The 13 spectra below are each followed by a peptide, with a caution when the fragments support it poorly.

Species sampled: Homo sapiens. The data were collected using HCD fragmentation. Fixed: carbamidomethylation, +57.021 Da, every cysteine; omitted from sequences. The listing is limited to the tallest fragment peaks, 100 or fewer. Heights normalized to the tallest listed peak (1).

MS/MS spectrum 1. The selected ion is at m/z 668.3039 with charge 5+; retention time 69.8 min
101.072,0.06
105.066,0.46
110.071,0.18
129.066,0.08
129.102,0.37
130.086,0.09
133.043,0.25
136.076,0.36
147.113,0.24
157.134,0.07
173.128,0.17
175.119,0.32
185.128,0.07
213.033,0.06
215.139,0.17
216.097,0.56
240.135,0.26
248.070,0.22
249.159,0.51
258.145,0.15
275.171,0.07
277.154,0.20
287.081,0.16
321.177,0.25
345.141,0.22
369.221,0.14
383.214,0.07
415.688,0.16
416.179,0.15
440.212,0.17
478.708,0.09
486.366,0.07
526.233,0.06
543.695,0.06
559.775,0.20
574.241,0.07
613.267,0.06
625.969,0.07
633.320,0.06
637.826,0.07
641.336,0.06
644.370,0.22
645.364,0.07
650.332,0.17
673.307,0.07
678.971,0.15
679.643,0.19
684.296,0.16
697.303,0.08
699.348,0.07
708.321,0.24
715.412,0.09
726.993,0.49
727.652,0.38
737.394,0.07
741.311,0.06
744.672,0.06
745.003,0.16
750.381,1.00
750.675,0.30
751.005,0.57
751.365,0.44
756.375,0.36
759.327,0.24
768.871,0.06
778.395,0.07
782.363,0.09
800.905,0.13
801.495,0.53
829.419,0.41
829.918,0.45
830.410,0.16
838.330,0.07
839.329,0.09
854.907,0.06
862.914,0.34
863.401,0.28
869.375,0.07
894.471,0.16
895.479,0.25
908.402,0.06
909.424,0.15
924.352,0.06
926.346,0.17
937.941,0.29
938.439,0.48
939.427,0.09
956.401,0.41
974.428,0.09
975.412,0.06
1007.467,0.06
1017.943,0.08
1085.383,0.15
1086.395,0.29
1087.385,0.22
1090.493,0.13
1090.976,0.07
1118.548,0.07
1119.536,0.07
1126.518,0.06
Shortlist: {"SQEAGTGAGAGSLAGSCGCGTPQRPGAHGSSAAAHR isolated at M+1": "90%"}
Mods: only the fixed ones
Elemental formula: C130H210N50O50S2
Backbone bonds with an ion: 20 of 35
Precursor neutral mass: 3336.483 Da (M+1 peak)
What each peak is: 750.381 y15^2+, 751.005 y23^3+ M+1, 216.097 b2, 726.993 y22^3+, 938.439 y19^2+ M+1, 829.918 y17^2+ M+1, 956.401 b12-H2O, 829.419 y17^2+, 756.375 y8, 175.119 y1, 750.675 y23^3+, 937.941 y19^2+, 240.135 int GSL-H2O, 133.043 C(cam) immonium, 759.327 b9, 345.141 b3, 559.775 y12^2+, 110.071 H immonium, 684.296 b8-H2O, 258.145 int GSL, 416.179 b4, 909.424 y18^2+, 678.971 y20^3+, 800.905 y16^2+, 974.428 b12, 1017.943 y20^2+, 699.348 y7, 1118.548 y12, 637.826 y13^2+, 574.241 b6, 869.375 b11-H2O, 383.214 y3, 101.072 Q immonium, 741.311 b9-H2O, 613.267 b7-H2O

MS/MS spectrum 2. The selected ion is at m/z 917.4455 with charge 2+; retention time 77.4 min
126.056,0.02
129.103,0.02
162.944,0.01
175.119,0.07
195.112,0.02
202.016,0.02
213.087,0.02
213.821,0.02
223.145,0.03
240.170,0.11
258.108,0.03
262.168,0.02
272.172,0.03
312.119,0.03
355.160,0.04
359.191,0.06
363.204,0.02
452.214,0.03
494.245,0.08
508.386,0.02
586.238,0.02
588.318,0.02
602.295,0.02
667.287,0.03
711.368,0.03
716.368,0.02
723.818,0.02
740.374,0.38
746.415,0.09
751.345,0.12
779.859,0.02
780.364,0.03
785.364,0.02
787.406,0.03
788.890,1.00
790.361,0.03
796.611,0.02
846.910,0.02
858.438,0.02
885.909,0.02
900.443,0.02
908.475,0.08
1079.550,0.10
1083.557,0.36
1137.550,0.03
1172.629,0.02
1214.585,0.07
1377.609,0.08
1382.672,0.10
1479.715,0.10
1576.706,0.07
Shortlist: {"AADPPPAMPQAAGAGGPTTR": "99%"}
Mods: none
Elemental formula: C77H124N24O26S
Backbone bonds with an ion: 10 of 19
Precursor neutral mass: 1832.876 Da
What each peak is: 788.890 y17^2+, 740.374 y16^2+, 1083.557 y12, 751.345 b8, 1382.672 y15, 1479.715 y16, 494.245 int PPPAM, 175.119 y1, 1214.585 y13, 355.160 b4, 258.108 b3, 787.406 y9, 452.214 b5, 858.438 y10, 195.112 int PP, 602.295 b7-H2O, 716.368 y8, 363.204 int PPPA, 213.087 int DP, 588.318 y6

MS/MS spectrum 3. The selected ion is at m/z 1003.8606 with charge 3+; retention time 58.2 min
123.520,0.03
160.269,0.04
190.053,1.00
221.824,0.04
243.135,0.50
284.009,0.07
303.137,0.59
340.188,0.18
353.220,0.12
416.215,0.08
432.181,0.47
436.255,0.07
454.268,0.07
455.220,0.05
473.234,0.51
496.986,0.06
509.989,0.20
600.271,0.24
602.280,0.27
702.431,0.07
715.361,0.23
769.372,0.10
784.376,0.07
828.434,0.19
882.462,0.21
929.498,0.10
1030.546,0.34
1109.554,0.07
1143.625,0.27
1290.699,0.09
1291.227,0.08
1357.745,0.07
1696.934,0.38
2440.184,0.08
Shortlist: {"(+42.01)-M(+15.99)LEPALATGEELPELTLLTTLLEGPGDK": "99%"}
Mods: acetylation on the N-terminus and oxidation on M1
Elemental formula: C133H221N29O47S
Backbone bonds with an ion: 14 of 27
Precursor neutral mass: 3008.560 Da
What each peak is: 190.053 b1, 303.137 b2, 473.234 y5, 243.135 int LE, 432.181 b3, 1696.934 y16, 1030.546 y10, 1143.625 y11, 602.280 y6, 600.271 b5, 715.361 y7, 828.434 y8, 340.188 int LEP, 353.220 int PALA, 929.498 y9, 416.215 y4, 1357.745 y13, 454.268 int PALAT, 455.220 y5-H2O

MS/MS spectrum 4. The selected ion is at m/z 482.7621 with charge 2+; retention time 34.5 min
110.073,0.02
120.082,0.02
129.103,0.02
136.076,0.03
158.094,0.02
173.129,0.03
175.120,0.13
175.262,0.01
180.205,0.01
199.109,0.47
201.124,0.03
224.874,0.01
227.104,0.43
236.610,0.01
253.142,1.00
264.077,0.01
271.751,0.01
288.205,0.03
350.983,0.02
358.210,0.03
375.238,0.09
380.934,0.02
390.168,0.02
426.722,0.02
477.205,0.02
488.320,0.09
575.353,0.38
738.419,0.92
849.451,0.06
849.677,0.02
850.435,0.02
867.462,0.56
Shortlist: {"PEYSISLR": "99%"}
Mods: none
Elemental formula: C43H69N11O14
Backbone bonds with an ion: 7 of 7
Precursor neutral mass: 963.510 Da
What each peak is: 738.419 y6, 867.462 y7, 199.109 a2, 227.104 b2, 575.353 y5, 175.120 y1, 488.320 y4, 375.238 y3, 849.451 y7-H2O, 136.076 Y immonium, 201.124 int SI, 173.129 int SI-CO, 358.210 y3-NH3, 288.205 y2, 477.205 b4, 390.168 b3, 850.435 y7-NH3, 158.094 y1-NH3

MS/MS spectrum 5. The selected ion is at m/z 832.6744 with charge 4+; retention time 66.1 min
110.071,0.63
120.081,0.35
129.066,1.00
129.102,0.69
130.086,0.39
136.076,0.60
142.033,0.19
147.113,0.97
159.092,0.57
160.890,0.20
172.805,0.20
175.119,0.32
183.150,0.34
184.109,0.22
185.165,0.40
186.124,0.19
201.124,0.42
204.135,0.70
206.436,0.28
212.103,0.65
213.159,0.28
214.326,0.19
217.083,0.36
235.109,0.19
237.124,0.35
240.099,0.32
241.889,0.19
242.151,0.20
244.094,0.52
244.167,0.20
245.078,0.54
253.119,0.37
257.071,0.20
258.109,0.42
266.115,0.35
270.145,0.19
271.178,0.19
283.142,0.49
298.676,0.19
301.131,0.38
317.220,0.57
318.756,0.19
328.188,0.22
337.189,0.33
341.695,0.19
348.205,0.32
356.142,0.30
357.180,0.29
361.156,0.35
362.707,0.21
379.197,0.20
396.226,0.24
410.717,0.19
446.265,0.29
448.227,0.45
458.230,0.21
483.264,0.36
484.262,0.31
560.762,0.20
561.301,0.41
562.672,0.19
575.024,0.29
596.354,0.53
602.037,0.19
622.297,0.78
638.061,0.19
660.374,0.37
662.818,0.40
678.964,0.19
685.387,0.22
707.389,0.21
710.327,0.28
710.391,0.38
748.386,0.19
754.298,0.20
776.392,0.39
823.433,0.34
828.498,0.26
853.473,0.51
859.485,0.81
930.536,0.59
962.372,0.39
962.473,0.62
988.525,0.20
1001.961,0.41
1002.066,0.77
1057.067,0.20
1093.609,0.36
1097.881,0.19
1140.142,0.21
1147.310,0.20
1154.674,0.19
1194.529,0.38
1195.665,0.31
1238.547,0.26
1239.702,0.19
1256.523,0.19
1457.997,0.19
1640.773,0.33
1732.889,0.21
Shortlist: {"(+42.01)-SGPLSLQEVDEQPQHPLHVTYAGAAVDELGK": "60%"}
Precursor neutral mass: 3326.668 Da
What each peak is: 147.113 y1, 204.135 y2, 129.102 y1-H2O, 110.071 H immonium, 136.076 Y immonium, 317.220 y3, 130.086 y1-NH3, 266.115 b3-H2O, 446.265 y4, 379.197 b4-H2O, 186.124 y2-H2O

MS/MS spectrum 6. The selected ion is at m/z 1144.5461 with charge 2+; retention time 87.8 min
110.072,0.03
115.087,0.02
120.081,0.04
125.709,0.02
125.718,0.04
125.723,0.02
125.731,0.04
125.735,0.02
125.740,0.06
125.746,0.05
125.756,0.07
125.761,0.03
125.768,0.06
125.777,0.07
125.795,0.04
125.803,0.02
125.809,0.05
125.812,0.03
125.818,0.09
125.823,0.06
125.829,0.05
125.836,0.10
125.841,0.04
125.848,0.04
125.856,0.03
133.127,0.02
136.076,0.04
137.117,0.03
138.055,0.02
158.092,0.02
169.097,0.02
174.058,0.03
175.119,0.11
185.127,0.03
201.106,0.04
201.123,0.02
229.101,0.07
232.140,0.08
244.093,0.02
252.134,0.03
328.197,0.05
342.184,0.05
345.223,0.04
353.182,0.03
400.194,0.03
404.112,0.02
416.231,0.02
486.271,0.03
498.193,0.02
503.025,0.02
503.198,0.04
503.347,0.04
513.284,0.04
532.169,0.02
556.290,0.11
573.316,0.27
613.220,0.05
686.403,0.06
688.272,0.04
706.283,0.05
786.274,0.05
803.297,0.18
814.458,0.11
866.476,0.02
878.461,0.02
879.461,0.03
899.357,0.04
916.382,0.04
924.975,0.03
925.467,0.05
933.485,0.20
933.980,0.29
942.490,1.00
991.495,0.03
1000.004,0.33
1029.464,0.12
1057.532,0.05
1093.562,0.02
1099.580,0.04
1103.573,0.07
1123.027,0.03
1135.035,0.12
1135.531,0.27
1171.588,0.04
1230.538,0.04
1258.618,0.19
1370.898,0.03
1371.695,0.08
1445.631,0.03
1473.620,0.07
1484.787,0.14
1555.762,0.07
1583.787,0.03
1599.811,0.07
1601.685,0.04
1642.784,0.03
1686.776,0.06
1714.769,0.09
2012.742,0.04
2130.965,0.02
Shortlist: {"(+43.01)-MDDQRDLISNNEQLPMLGR": "99%"}
Mods: carbamylation on the N-terminus
Elemental formula: C92H154N30O34S2
Backbone bonds with an ion: 14 of 18
Precursor neutral mass: 2287.078 Da
What each peak is: 942.490 y16^2+, 1000.004 y17^2+, 933.980 y16-NH3^2+, 1135.531 precursor-H2O^2+, 573.316 y5, 933.485 y16-H2O^2+, 1258.618 y11, 1484.787 y13, 814.458 y7, 175.119 y1, 556.290 y5-NH3, 1371.695 y12, 232.140 y2, 1599.811 y14, 229.101 int PM, 686.403 y6, 342.184 int LPM, 328.197 y3-NH3, 1171.588 y10, 201.106 int PM-CO, 345.223 y3, 400.194 int DQR, 991.495 y17-NH3^2+, 201.123 int IS, 878.461 y15^2+, 244.093 int DQ, 158.092 y1-NH3

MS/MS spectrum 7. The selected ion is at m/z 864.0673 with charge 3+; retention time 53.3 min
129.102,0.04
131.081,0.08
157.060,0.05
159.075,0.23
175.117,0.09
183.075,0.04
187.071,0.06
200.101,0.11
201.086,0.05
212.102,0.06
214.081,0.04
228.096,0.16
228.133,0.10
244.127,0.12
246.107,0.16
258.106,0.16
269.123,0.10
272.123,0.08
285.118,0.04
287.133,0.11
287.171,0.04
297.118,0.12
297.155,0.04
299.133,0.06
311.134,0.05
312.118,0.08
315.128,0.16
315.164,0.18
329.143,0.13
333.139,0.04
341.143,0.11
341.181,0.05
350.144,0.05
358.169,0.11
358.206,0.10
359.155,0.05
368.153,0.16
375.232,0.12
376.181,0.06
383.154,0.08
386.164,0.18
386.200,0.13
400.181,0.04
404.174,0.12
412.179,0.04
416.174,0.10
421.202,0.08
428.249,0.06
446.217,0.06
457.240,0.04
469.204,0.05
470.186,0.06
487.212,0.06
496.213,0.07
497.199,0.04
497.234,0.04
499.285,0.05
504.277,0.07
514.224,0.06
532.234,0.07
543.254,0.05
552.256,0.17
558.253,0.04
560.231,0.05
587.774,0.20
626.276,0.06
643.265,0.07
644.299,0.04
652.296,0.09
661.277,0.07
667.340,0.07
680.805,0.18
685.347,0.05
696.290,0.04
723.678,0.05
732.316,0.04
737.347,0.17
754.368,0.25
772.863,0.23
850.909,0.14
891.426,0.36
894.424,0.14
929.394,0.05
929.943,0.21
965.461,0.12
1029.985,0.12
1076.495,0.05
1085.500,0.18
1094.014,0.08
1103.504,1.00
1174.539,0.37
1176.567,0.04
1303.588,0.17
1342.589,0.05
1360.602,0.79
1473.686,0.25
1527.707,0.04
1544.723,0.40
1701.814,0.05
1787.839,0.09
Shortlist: {"(+43.01)-GSSAQEEASGVALGEAPDHSYESLR": "90%"}
Mods: carbamylation on the N-terminus
Elemental formula: C106H164N32O44
Backbone bonds with an ion: 15 of 24
Precursor neutral mass: 2589.180 Da
What each peak is: 1103.504 y9, 1360.602 y12, 1544.723 y14, 1174.539 y10, 891.426 y7, 1473.686 y13, 754.368 y6, 159.075 int SA, 772.863 y14^2+, 929.943 y18^2+, 587.774 y10^2+, 1085.500 y9-H2O, 315.164 int ASGV, 680.805 y12^2+, 1303.588 y11, 552.256 y9^2+, 737.347 y13^2+, 228.096 int SSA-H2O, 246.107 int SSA, 258.106 int QE, 850.909 y16^2+, 894.424 y17^2+, 329.143 int AQE, 244.127 y4-NH3^2+, 375.232 y3, 287.133 int SAQ, 200.101 int AQ, 269.123 int SAQ-H2O, 358.206 y3-NH3, 416.174 int SAQE, 228.133 int GVA, 652.296 y11^2+, 175.117 y1, 1787.839 y17, 131.081 int SA-CO, 667.340 y5, 504.277 y4, 187.071 int GE, 446.217 y7^2+, 350.144 int PDH, 311.134 int AQE-H2O, 543.254 y9-H2O^2+, 201.086 int EA, 1342.589 y12-H2O, 183.075 int EA-H2O, 1527.707 y14-NH3

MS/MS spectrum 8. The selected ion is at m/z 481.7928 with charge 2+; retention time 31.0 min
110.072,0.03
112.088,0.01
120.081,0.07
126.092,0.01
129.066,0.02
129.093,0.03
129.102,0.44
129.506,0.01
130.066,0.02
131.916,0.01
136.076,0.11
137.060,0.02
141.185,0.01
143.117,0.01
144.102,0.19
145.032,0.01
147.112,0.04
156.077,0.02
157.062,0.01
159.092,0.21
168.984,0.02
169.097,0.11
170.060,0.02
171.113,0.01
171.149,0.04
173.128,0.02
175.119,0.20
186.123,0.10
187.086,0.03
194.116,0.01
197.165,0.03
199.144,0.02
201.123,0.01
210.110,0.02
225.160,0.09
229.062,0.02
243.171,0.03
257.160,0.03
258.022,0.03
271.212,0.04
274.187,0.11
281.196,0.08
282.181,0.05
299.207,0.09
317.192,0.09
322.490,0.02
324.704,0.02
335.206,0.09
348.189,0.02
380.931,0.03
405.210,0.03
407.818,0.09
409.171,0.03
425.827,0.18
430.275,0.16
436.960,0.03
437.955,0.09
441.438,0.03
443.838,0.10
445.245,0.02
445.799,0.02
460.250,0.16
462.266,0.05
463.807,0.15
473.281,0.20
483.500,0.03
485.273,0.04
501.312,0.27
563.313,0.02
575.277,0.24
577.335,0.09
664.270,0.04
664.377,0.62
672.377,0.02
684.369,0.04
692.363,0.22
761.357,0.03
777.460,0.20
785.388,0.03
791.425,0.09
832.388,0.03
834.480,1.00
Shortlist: {"KGIYALAAR": "99%"}
Mods: none
Elemental formula: C44H75N13O11
Backbone bonds with an ion: 7 of 8
Precursor neutral mass: 961.571 Da
What each peak is: 834.480 y8, 664.377 y6, 501.312 y5, 777.460 y7, 473.281 precursor-NH3^2+, 175.119 y1, 430.275 y4, 136.076 Y immonium, 169.097 b2-NH3, 186.123 b2, 299.207 b3, 317.192 y3, 281.196 b3-H2O, 462.266 b4, 282.181 b3-NH3, 271.212 a3, 405.210 int GIYA, 445.245 b4-NH3, 348.189 int IYA, 171.113 int GI, 143.117 int GI-CO, 112.088 R-NH3 immonium

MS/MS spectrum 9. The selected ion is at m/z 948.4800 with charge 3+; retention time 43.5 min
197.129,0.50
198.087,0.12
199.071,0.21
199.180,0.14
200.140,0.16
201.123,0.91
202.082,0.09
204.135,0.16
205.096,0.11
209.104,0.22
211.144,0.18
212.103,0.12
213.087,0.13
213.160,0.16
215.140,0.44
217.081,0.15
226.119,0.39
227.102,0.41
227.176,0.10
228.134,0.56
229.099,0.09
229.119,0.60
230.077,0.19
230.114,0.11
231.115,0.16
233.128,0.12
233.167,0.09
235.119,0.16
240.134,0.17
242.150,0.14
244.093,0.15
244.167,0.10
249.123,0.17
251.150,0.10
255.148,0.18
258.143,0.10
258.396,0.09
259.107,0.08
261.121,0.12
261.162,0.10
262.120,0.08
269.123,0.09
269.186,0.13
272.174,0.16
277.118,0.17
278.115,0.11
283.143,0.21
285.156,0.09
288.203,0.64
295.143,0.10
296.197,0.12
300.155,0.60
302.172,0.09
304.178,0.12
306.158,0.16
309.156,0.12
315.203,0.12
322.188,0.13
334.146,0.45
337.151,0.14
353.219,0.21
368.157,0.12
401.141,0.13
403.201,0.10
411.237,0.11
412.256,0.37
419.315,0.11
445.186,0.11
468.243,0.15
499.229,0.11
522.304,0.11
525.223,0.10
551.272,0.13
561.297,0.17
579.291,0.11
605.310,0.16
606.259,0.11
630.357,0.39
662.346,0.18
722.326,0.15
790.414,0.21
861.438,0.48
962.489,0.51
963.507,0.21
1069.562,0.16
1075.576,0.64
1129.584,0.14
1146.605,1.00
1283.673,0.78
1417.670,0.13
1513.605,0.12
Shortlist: {"GSRLGEFWLGNDNIHALTAQGTSELR isolated at M+1": "85%"}
Mods: none
Elemental formula: C123H192N38O40
Backbone bonds with an ion: 8 of 25
Precursor neutral mass: 2842.418 Da (M+1 peak)
What each peak is: 1146.605 y11, 1283.673 y12, 1075.576 y10, 288.203 y2, 300.155 int LGE, 962.489 y9, 861.438 y8, 790.414 y7, 662.346 y6, 1129.584 y11-NH3, 322.188 int IHA, 401.141 int GNDN, 285.156 int LGN

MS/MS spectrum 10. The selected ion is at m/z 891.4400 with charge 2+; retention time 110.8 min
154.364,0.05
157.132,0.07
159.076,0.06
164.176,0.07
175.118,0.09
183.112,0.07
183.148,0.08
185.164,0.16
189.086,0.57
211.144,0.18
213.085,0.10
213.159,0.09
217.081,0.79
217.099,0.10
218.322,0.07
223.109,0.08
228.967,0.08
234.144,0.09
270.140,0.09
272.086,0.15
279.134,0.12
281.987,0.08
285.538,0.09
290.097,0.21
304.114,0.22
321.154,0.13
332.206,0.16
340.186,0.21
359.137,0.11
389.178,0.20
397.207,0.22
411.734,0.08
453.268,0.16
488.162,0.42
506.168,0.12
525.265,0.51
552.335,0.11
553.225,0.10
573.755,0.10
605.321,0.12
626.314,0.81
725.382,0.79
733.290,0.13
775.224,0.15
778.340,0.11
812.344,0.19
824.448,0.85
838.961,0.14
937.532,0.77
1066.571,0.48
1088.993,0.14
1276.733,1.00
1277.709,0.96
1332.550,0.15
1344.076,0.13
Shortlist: {"SESSDPLELVVTGAYSK": "99%"}
Mods: none
Elemental formula: C77H124N18O30
Backbone bonds with an ion: 11 of 16
Precursor neutral mass: 1780.865 Da
What each peak is: 824.448 y8, 626.314 y6, 725.382 y7, 217.081 b2, 937.532 y9, 189.086 a2, 525.265 y5, 1066.571 y10, 488.162 b5-H2O, 304.114 b3, 397.207 y3, 340.186 int PLE, 290.097 int SSD, 211.144 int PL, 453.268 int PLEL, 185.164 int LV-CO, 272.086 int SSD-H2O, 506.168 b5, 552.335 int PLELV, 213.085 int DP, 234.144 y2, 213.159 int LV, 183.148 int PL-CO, 159.076 int TG

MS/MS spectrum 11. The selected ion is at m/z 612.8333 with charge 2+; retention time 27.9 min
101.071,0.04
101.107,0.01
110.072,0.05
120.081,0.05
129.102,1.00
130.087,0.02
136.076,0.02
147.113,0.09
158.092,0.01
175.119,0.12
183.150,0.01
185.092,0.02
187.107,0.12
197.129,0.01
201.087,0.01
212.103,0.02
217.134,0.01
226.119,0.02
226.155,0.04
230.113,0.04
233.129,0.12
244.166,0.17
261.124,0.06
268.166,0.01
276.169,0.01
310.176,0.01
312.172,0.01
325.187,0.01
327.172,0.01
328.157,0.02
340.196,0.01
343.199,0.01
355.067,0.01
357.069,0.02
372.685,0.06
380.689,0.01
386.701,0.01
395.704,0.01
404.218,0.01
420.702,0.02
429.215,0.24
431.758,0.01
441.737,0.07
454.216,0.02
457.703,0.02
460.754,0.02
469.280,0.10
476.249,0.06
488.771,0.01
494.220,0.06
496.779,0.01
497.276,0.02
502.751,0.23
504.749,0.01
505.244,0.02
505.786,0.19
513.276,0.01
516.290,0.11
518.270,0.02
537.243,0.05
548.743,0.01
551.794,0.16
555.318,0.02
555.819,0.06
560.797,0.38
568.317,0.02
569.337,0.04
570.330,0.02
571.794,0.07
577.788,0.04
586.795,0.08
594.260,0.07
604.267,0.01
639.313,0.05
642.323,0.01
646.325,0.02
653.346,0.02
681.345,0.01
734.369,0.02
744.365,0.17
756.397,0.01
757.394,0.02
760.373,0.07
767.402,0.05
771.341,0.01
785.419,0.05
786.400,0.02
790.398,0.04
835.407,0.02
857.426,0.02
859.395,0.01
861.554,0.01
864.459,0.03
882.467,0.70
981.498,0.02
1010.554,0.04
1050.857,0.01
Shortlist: {"N(+0.98)VKPSQTPQPK": "99%"}
Mods: deamidation on N1
Elemental formula: C53H89N15O18
Backbone bonds with an ion: 8 of 10
Precursor neutral mass: 1223.652 Da
What each peak is: 129.102 y1-H2O, 882.467 y8, 505.786 y9^2+, 244.166 y2, 187.107 a2, 469.280 y4, 147.113 y1, 441.737 y8^2+, 639.313 int PSQTPQ, 785.419 y7, 767.402 y7-H2O, 101.071 Q immonium, 1010.554 y9, 226.155 y2-H2O, 864.459 y8-H2O, 130.087 y1-NH3, 981.498 b9, 555.318 y10^2+, 497.276 y9-NH3^2+, 570.330 y5, 756.397 b7, 325.187 b3-H2O, 101.107 K immonium, 496.779 y9-H2O^2+, 681.345 y6-NH3, 343.199 b3

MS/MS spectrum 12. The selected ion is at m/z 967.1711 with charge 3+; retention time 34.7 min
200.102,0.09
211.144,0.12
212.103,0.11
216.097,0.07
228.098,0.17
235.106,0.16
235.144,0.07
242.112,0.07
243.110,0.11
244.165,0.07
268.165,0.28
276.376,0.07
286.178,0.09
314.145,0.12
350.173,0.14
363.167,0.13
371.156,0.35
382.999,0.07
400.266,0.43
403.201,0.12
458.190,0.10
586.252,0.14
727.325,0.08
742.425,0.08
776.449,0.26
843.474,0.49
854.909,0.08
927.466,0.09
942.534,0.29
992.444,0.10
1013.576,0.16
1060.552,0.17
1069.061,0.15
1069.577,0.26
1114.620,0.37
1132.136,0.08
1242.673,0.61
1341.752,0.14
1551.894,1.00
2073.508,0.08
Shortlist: {"VSVYAQNPSGESQPLVQTAVTNIDRPK isolated at M+1": "90%"}
Mods: none
Elemental formula: C125H204N36O43
Backbone bonds with an ion: 12 of 26
Precursor neutral mass: 2898.491 Da (M+1 peak)
What each peak is: 1551.894 y14, 1242.673 y11, 843.474 y7, 400.266 y3, 1114.620 y10, 371.156 int PSGE, 942.534 y8, 268.165 b3-H2O, 776.449 y14^2+, 1060.552 y20-NH3^2+, 235.106 int YA, 1013.576 y9, 1069.061 y20^2+, 1341.752 y12, 586.252 int PSGESQ, 350.173 int SVY, 363.167 int YAQ, 211.144 int PL, 314.145 int AQN, 212.103 int NP, 243.110 int QN, 458.190 int PSGES, 200.102 int AQ, 286.178 b3, 742.425 y6, 216.097 int SQ, 242.112 int PSG, 244.165 y2

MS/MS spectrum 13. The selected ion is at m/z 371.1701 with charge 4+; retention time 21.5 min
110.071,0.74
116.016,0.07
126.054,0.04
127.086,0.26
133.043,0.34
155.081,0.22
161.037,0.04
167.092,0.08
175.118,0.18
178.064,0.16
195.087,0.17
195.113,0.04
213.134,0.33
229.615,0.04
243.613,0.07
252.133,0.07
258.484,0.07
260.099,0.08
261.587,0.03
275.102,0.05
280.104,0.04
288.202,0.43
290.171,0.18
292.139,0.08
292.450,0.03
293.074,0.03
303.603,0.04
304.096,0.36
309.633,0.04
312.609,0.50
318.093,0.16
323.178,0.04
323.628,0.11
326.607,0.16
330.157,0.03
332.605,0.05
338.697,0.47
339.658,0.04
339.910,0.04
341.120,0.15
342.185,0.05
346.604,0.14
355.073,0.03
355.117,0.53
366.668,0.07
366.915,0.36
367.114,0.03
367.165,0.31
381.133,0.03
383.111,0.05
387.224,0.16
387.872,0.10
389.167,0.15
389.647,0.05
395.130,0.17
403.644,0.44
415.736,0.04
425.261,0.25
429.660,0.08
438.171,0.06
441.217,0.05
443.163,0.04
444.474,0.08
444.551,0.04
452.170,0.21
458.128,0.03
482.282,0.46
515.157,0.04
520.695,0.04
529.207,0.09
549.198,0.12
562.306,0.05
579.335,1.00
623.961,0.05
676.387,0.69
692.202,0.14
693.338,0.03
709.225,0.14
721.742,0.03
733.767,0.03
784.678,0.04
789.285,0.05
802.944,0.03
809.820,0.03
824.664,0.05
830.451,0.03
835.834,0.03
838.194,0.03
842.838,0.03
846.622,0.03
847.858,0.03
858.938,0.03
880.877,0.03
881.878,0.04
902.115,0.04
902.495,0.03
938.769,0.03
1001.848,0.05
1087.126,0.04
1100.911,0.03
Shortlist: {"CCHGHGPPPGHLR": "99%"}
Mods: only the fixed ones
Elemental formula: C61H92N24O16S2
Backbone bonds with an ion: 12 of 12
Precursor neutral mass: 1480.651 Da
What each peak is: 579.335 y5, 110.071 H immonium, 676.387 y6, 355.117 b6^2+, 338.697 y6^2+, 482.282 y4, 403.644 b7^2+, 288.202 y2, 366.915 precursor-NH3^4+, 133.043 a1, 213.134 y3^2+, 367.165 precursor-NH3^4+ M+1, 127.086 int GP-CO, 425.261 y3, 155.081 int GP, 452.170 b8^2+, 175.118 y1, 290.171 y5^2+, 195.087 int HG, 387.224 y7^2+, 326.607 b5^2+, 389.167 int HGHG, 709.225 b6, 387.872 y11^3+, 529.207 b10^2+, 167.092 int HG-CO, 292.139 int HGP, 258.484 y7^3+, 252.133 int GPP, 366.668 precursor-H2O^4+, 441.217 y12^3+, 342.185 y10^3+, 562.306 y5-NH3, 415.736 y8^2+, 323.178 y9^3+, 195.113 int PP, 443.163 b8-H2O^2+, 293.074 a2, 458.128 b3